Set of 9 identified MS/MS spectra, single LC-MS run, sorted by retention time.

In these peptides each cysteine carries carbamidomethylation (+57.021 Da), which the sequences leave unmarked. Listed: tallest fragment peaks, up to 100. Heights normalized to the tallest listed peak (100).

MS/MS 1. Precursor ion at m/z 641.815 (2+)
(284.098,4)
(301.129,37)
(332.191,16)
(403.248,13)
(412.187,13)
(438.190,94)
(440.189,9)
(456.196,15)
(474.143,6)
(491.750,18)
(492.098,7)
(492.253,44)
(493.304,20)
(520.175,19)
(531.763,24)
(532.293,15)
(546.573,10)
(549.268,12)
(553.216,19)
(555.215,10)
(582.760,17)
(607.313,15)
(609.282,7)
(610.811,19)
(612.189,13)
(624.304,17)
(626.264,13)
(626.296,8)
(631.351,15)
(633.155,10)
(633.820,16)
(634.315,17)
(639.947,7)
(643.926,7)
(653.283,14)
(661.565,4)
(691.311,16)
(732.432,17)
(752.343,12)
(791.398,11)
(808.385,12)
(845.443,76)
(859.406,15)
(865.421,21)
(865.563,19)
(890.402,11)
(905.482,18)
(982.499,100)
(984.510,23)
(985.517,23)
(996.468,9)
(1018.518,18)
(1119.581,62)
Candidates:
1) YHHDVVGVNSR - 99%
Share of listed intensity explained: 42%
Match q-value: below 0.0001
Fragment annotation:
- 532.293: y5
- 631.351: y6
- 845.443: y8
- 982.499: y9
- 491.750: y9²⁺
- 1119.581: y10
- 301.129: b2
- 438.190: b3
- 553.216: b4
- 808.385: b7

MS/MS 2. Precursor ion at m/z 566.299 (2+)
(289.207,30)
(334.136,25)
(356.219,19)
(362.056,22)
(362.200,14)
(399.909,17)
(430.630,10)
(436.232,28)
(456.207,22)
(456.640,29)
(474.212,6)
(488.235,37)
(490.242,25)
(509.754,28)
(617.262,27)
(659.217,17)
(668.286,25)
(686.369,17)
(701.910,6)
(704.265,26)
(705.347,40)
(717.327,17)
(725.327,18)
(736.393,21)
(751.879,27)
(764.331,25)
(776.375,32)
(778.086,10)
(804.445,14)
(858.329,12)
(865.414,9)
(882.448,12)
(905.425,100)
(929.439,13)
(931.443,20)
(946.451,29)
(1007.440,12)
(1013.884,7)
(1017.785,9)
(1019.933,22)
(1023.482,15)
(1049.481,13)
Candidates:
1) ILEAVDENTK - 99%
Share of listed intensity explained: 26%
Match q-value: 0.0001
Protein match: Histidinol-phosphate aminotransferase (hisC, A5FFY0)
Protein's organism: Flavobacterium johnsoniae
Fragment annotation:
- 362.200: y3
- 705.347: y6
- 776.375: y7
- 905.425: y8
- 509.754: y9²⁺
- 356.219: b3
- 474.212: y4-NH3

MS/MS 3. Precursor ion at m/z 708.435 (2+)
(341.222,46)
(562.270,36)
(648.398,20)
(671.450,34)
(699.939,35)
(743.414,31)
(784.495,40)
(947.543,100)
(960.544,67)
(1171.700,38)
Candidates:
1) IINKYNTIPLVK - 90%
Share of listed intensity explained: 65%
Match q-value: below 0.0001
Fragment annotation:
- 784.495: y7
- 947.543: y8
- 341.222: b3
- 960.544: b8
- 1171.700: y10-H2O

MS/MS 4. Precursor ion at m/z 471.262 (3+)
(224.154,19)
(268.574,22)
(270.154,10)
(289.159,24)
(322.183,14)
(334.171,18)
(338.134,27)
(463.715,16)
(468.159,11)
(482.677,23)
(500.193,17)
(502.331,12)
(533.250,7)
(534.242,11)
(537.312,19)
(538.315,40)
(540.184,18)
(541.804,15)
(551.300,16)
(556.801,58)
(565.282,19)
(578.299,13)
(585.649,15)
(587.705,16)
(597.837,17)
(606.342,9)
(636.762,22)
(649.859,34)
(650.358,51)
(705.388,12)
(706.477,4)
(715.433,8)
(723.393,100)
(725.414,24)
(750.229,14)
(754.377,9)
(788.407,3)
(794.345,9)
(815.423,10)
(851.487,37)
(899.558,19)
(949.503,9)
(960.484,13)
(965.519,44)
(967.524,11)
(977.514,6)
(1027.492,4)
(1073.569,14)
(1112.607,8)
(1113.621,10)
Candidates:
1) ISVFNKWSFKR - 90%
Share of listed intensity explained: 39%
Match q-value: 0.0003
Protein match: Outer membrane receptor for ferrienterochelin and colicins (SAMN05444388_108106, A0A1M5RDD6)
Protein's organism: Flavobacterium johnsoniae
Fragment annotation:
- 537.312: y4
- 723.393: y5
- 851.487: y6
- 965.519: y7
- 1112.607: y8
- 556.801: y8²⁺
- 606.342: y9²⁺
- 649.859: y10²⁺
- 705.388: y5-H2O
- 650.358: y10²⁺ 13C

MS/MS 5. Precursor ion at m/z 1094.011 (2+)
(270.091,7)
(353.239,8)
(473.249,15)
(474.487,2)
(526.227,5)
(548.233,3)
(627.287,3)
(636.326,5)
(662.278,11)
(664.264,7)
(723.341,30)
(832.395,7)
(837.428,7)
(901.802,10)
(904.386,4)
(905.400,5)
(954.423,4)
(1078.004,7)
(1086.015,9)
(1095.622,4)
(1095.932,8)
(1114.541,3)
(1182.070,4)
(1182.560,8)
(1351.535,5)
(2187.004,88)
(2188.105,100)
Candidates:
1) MSSEINGINQNYISYPSNR - 90%
Share of listed intensity explained: 42%
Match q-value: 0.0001
Protein match: TonB-dependent receptor (Fjoh_2098, A5FI41)
Protein's organism: Flavobacterium johnsoniae
Fragment annotation:
- 473.249: y4
- 723.341: y6
- 548.233: b5
- 662.278: b6
- 832.395: b8
- 2187.004: p

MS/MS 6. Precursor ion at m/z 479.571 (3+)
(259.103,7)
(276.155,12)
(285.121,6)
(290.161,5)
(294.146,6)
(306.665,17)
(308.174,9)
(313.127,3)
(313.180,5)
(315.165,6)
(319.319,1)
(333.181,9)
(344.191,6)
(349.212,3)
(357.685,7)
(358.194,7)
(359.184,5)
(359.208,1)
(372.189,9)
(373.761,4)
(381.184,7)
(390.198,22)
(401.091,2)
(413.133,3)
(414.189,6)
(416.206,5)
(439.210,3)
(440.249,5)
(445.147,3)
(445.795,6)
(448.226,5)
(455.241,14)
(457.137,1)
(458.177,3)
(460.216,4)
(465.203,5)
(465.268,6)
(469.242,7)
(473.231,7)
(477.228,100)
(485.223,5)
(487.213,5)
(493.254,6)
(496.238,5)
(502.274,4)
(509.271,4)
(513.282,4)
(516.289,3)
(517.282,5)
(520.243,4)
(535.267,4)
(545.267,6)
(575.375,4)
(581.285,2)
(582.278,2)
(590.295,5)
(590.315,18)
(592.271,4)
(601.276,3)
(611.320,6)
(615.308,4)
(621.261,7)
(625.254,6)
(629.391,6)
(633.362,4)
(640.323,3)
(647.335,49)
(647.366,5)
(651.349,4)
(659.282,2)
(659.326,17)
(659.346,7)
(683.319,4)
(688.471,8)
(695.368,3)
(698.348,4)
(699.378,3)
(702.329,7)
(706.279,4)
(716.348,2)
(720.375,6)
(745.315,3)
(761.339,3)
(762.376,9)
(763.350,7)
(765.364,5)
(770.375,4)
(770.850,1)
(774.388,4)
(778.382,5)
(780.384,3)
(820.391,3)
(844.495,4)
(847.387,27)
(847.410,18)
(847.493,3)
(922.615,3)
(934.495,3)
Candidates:
1) GIHFFGMGISGGEK - 99%
Share of listed intensity explained: 45%
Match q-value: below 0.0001
Fragment annotation:
- 276.155: y2
- 333.181: y3
- 390.198: y4
- 477.228: y5
- 590.315: y6
- 647.335: y7
- 778.382: y8
- 308.174: b3
- 455.241: b4
- 659.326: b6
- 847.387: b8
- 581.285: b12²⁺
- 315.165: y3-H2O
- 372.189: y4-H2O
- 761.339: y8-NH3
- 381.184: y8-NH3²⁺
- 290.161: b3-H2O

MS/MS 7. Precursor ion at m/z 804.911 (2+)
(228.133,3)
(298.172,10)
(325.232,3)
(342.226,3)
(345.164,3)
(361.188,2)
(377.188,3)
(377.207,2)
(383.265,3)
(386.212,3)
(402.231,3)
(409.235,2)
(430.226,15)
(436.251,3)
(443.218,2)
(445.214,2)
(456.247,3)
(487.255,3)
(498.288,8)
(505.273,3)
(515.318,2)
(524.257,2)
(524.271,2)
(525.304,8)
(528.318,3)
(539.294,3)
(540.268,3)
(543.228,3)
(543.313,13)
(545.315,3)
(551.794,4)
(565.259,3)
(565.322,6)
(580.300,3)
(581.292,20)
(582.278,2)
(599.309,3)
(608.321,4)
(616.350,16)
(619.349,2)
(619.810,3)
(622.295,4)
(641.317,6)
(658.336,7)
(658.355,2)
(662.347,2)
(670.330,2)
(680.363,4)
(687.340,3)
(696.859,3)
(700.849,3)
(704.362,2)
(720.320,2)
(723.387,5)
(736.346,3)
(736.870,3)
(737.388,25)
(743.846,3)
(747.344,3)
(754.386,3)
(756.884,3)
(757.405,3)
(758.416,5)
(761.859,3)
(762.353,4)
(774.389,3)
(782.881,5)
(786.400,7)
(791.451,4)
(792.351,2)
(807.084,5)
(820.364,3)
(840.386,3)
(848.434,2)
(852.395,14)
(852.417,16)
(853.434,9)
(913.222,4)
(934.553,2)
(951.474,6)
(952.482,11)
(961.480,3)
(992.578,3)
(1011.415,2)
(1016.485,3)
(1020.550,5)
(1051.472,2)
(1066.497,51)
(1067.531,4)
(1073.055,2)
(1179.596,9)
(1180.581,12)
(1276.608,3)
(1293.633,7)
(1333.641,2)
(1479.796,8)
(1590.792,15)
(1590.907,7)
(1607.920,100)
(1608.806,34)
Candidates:
1) TTLNLDVDGVGFTEK - 99%
Share of listed intensity explained: 40%
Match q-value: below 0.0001
Fragment annotation:
- 377.207: y3
- 524.271: y4
- 581.292: y5
- 680.363: y6
- 737.388: y7
- 852.417: y8
- 951.474: y9
- 1066.497: y10
- 1179.596: y11
- 1293.633: y12
- 754.386: y14²⁺
- 430.226: b4
- 543.313: b5
- 658.336: b6
- 757.405: b7
- 1333.641: b13
- 662.347: y6-H2O
- 1276.608: y12-NH3
- 298.172: b3-H2O
- 525.304: b5-H2O
- 641.317: b6-NH3
- 1067.531: b11-H2O
- 515.318: a5
- 1608.806: p
- 361.188: internal GVGF
- 456.247: internal LNLD

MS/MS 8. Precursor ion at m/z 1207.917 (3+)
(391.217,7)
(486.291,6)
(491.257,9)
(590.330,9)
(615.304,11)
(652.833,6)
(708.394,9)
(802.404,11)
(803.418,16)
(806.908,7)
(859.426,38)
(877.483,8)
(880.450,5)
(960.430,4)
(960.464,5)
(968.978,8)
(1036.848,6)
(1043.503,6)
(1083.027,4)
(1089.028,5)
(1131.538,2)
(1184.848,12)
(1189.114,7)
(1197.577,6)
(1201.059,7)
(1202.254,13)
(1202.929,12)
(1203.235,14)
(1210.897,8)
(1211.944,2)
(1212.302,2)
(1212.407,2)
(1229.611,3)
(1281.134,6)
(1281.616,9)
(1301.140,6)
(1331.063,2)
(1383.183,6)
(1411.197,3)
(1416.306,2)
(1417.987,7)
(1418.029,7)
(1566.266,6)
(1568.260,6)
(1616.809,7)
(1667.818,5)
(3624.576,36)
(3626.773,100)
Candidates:
1) GKPFGTTALVSM(ox)SGYVFELYNNPATTGPDVTTGGR - 90%
Share of listed intensity explained: 31%
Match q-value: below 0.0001
Fragment annotation:
- 491.257: y5
- 590.330: y6
- 802.404: y8
- 859.426: y9
- 960.464: y10
- 1229.611: y13
- 615.304: y13²⁺
- 1568.260: y30²⁺
- 806.908: b16²⁺
- 880.450: b17²⁺
- 1083.027: b20²⁺
- 1281.134: b24²⁺
- 1566.266: b30²⁺
- 1616.809: b31²⁺
- 1043.503: y11-H2O
- 1131.538: b21-NH3²⁺
- 1202.254: p-NH3³⁺

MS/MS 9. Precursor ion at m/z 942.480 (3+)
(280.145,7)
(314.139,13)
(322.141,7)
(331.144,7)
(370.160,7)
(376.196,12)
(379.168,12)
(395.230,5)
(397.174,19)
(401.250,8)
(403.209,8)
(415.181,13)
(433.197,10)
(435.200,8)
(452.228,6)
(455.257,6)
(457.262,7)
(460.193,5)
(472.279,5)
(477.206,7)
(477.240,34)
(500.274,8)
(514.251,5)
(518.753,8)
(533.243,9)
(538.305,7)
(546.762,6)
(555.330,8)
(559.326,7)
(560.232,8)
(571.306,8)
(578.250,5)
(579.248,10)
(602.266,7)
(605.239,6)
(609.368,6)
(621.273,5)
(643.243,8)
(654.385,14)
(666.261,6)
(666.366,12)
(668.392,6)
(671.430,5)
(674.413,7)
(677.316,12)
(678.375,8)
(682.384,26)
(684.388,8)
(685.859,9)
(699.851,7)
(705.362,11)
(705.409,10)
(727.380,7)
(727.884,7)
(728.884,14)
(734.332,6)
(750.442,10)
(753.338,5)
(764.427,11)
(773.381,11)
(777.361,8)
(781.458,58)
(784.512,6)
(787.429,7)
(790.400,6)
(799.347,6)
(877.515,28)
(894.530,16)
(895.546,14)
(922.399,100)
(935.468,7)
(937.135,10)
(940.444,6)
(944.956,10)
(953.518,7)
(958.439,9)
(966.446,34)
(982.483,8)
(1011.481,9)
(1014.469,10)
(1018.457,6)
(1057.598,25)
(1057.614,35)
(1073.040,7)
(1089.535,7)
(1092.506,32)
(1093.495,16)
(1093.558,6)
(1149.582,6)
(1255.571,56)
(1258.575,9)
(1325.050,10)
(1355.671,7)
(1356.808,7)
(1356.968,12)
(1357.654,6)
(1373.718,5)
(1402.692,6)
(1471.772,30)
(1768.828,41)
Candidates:
1) VLQNGGLVIYPTDTVYGLGCDITNSR - 99%
Share of listed intensity explained: 49%
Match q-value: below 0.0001
Protein match: Threonylcarbamoyl-AMP synthase (BKM63_17730, A0A1J7BPT0)
Protein's organism: Flavobacterium johnsoniae
Fragment annotation:
- 376.196: y3
- 477.240: y4
- 705.362: y6
- 433.197: y7²⁺
- 922.399: y8
- 1092.506: y10
- 546.762: y10²⁺
- 1255.571: y11
- 1768.828: y16
- 966.446: y17²⁺
- 455.257: b4
- 682.384: b7
- 781.458: b8
- 894.530: b9
- 1057.598: b10
- 1471.772: b14
- 1018.457: y9-NH3
- 777.361: y14-NH3²⁺
- 1014.469: y18-NH3²⁺
- 764.427: b8-NH3
- 877.515: b9-NH3
- 331.144: internal LGC
- 415.181: internal PTDT
- 514.251: internal PTDTV
- 677.316: internal PTDTVY

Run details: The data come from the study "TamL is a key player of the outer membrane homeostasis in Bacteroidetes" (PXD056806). Sampled organism(s): Flavobacterium johnsoniae. The sample: medium: CYE medium. For digestion, trypsin was used. Acquisition instrument: timsTOF Pro.